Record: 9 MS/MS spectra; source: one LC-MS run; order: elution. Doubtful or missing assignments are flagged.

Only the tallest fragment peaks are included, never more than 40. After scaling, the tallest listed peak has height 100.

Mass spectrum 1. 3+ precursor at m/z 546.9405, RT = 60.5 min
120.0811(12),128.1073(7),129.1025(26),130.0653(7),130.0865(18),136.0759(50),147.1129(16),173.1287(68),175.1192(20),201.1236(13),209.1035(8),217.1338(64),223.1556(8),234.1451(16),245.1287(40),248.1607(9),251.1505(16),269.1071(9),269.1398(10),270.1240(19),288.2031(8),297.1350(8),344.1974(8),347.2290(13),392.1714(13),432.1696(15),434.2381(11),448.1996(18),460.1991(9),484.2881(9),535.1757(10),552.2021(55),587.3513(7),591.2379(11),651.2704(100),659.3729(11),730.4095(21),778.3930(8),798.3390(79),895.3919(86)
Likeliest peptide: VPSGASTGEHEAVELR
Confidence: 55%
Peak identities: 175.1192 y1, 288.2031 y2, 587.3513 y5

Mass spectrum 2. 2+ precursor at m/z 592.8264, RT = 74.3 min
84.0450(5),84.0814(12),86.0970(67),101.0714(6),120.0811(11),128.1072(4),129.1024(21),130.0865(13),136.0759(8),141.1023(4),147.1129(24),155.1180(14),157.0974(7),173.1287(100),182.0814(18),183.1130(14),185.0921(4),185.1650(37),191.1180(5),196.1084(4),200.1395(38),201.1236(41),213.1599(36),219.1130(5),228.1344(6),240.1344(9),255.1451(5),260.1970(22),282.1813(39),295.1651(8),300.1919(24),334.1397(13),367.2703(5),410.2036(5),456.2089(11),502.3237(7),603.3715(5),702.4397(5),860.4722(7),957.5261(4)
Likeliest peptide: NLPSGVDIEIK
Confidence: 99%
Peak identities: 84.0450 E-H2O immonium, 84.0814 K-NH3 immonium, 86.0970 L/I immonium, 129.1024 y1-H2O, 130.0865 y1-NH3, 147.1129 y1, 200.1395 a2, 228.1344 b2, 260.1970 y2, 456.2089 PSGVD internal, 502.3237 y4, 860.4722 y8, 957.5261 y9

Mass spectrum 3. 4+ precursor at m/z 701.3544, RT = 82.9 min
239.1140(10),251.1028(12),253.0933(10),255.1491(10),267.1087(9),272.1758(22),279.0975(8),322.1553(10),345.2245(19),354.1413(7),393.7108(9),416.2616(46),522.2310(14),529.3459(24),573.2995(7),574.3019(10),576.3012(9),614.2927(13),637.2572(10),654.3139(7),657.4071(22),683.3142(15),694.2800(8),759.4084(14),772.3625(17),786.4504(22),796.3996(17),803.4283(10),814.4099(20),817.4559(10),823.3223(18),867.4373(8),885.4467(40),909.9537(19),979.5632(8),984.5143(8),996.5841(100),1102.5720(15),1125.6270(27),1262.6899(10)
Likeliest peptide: IFTHDSIAVGEDGPTHEPIEQLAGLR
Confidence: 99%
Peak identities: 239.1140 TH internal, 253.0933 HD internal, 267.1087 HE internal, 345.2245 y3, 354.1413 THD internal, 416.2616 y4, 529.3459 y5, 614.2927 b5, 657.4071 y6, 683.3142 b6-H2O, 759.4084 y14 2+, 786.4504 y7, 814.4099 b7, 867.4373 b8-H2O, 885.4467 b8, 909.9537 y17 2+, 979.5632 y9-NH3, 984.5143 b9, 996.5841 y9, 1125.6270 y10, 1262.6899 y11

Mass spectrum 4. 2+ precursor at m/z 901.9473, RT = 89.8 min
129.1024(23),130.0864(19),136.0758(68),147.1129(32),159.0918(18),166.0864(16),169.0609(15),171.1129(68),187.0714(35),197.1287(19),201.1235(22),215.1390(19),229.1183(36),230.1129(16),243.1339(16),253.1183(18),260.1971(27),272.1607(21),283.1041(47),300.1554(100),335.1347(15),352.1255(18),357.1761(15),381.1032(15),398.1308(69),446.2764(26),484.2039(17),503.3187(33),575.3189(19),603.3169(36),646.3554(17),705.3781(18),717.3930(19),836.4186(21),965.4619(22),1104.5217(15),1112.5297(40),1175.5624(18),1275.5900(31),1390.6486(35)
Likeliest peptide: IGEIGGTAEEEAAEWIK
Confidence: 99%
Peak identities: 129.1024 y1-H2O, 130.0864 y1-NH3, 147.1129 y1, 159.0918 W immonium, 171.1129 b2, 230.1129 GTA internal, 260.1971 y2, 272.1607 a3, 300.1554 b3, 357.1761 GEIG internal, 446.2764 y3, 575.3189 y4, 646.3554 y5, 717.3930 y6, 1104.5217 y9, 1175.5624 y10, 1390.6486 y13

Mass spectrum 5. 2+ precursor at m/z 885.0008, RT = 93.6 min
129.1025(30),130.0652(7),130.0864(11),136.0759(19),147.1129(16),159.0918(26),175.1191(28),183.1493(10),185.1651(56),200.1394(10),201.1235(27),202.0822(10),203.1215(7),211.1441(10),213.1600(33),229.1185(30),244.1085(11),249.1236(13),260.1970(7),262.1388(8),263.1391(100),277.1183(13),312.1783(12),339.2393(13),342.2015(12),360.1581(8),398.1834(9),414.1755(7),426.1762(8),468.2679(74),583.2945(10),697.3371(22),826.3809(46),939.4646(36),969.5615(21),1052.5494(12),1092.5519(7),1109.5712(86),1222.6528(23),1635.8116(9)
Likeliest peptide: DIMTPLKPIGVDVEIK isolated at M+1
Confidence: 85%
Peak identities: 129.1025 y1-H2O, 130.0864 y1-NH3, 147.1129 y1, 201.1235 a2, 229.1185 b2, 260.1970 y2, 360.1581 b3, 969.5615 y9

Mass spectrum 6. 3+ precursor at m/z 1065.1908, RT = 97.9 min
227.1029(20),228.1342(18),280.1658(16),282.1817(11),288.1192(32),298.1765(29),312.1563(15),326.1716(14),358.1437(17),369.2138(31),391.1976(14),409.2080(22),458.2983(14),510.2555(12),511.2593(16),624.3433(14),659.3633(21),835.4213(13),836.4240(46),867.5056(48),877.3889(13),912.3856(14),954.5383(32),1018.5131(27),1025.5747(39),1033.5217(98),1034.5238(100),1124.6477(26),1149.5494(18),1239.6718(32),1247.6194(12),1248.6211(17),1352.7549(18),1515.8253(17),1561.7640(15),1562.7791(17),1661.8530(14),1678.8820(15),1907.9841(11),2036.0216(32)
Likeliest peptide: ISEAMDANDPIPEMYYLDVASPGAERPIK isolated at M+1
Confidence: 85%
Lower-ranked matches: ISEAMDAN[+0.9840]DPIPEMYYLDVASPGAERPIK, probability 5%
The extra dalton could be deamidation or an isotope peak.
Peak identities, taking the likeliest candidate: 288.1192 SEA internal, 312.1563 b3-H2O, 326.1716 DPI internal, 358.1437 PEM internal, 511.2593 PGAER internal, 867.5056 y8, 954.5383 y9, 1018.5131 y18 2+, 1025.5747 y10, 1124.6477 y11, 1239.6718 y12, 1352.7549 y13, 1515.8253 y14, 1661.8530 y15-NH3, 1678.8820 y15, 2036.0216 y18

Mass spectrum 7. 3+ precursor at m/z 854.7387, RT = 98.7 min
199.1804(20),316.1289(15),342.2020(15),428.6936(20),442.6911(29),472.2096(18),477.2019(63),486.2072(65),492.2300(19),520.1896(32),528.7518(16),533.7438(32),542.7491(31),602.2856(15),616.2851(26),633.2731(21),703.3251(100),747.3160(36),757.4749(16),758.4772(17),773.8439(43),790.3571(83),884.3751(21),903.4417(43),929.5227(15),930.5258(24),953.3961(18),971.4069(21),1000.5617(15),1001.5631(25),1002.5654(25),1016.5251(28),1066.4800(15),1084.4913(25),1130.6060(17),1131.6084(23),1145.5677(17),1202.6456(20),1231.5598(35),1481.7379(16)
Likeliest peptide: N[-17.0265]NGGGHLNHSLFWELLSPNSEEK
Confidence: 35%
Lower-ranked matches: NN[-17.0265]GGGHLNHSLFWELLSPNSEEK, probability 35%
Localization is not certain.
Peak identities, taking the likeliest candidate: 316.1289 WE internal, 442.6911 b9 2+, 477.2019 b10-H2O 2+, 486.2072 b10 2+, 492.2300 y4, 520.1896 b6, 533.7438 b11-H2O 2+, 542.7491 b11 2+, 616.2851 b12 2+, 633.2731 b7, 703.3251 y6, 747.3160 b8, 773.8439 b14 2+, 790.3571 y7, 884.3751 b9, 903.4417 y8, 953.3961 b10-H2O, 971.4069 b10, 1016.5251 y9, 1066.4800 b11-H2O, 1084.4913 b11, 1145.5677 y10, 1231.5598 b12

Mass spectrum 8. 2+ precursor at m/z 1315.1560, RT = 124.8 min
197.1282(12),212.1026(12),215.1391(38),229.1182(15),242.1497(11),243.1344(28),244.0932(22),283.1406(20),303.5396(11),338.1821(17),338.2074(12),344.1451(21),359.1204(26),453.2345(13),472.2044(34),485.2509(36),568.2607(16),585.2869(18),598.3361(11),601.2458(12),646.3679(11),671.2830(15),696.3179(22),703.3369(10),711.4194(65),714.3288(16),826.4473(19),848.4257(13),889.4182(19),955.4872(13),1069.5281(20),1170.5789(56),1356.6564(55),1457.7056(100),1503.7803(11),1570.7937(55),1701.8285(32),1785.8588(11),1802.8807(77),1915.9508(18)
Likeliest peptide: none found

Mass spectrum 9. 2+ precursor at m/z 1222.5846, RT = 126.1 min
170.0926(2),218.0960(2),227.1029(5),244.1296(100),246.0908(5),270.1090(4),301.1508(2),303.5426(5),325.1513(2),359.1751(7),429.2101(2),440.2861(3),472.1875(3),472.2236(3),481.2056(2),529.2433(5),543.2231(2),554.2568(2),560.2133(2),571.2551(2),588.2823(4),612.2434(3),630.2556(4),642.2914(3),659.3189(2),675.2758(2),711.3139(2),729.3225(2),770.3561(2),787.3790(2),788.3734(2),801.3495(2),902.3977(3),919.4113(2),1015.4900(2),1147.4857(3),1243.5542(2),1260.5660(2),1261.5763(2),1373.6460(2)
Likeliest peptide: NMITGAAQMDGGILVVSAADGPMPQ
Confidence: 90%
Peak identities: 218.0960 a2, 227.1029 y2-NH3, 244.1296 y2, 246.0908 b2, 270.1090 DGP internal, 301.1508 TGAA internal, 359.1751 b3, 472.2236 y4, 529.2433 y5, 571.2551 b6-NH3, 588.2823 b6, 642.2914 b7-NH3, 659.3189 b7, 770.3561 b8-NH3, 787.3790 b8, 1147.4857 b12, 1243.5542 b13-NH3, 1260.5660 b13, 1261.5763 b13 M+1, 1373.6460 b14

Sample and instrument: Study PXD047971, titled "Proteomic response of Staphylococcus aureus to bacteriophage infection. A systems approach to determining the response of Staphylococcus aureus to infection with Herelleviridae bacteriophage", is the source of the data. Species of origin: Staphylococcus aureus. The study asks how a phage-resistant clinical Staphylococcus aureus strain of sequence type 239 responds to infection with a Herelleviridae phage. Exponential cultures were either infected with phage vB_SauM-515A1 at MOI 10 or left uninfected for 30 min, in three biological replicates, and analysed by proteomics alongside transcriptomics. Cells were lysed with lysostaphin and deoxycholate, reduced with TCEP, alkylated with chloroacetamide, precipitated with chloroform-methanol, digested with trypsin and desalted on C18. Analysis was by nanoLC reversed-phase C18 on a Q Exactive HF-X with nano-ESI. Recorded for this sample: strain: SA191REV (sequence type 239); material: cells; medium: LB. Enzyme: trypsin.